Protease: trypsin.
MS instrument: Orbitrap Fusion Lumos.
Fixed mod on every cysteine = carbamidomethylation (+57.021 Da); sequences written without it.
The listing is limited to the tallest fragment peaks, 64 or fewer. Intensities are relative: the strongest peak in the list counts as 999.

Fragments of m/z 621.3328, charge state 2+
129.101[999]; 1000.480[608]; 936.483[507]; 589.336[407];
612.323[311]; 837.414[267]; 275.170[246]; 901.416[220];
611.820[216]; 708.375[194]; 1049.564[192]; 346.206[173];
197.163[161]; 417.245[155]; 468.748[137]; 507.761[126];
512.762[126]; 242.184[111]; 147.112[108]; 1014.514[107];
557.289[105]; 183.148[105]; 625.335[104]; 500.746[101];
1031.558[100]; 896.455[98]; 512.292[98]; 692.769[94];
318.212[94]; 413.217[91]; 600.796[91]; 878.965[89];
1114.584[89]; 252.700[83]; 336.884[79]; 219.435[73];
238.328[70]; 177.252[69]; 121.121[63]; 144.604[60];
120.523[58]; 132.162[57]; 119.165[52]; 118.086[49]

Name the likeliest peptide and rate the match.
KIVEM[Oxidation]AHAAGAK (very strong)

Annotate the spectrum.
y1 +K 147.112
y3 +GA 275.170
y4 +A 346.206
y5 +A 417.245
y7 +AH 625.335
y9 +EM[Oxidation] 901.416
y10 +V 1000.480
y10(2+) 500.746
y11(2+) +I 557.289
b2 +KI 242.184
b7(2+) 413.217
b8 +A 896.455
b10(2+) +AG 512.762
y1-18 129.101
y8-64 708.375
y9-64 837.414
y10-64 936.483
y10-64(2+) 468.748
y11-64 1049.564
b11-64 1031.558
precursor-64(2+) 589.336
precursor-18(2+) 612.323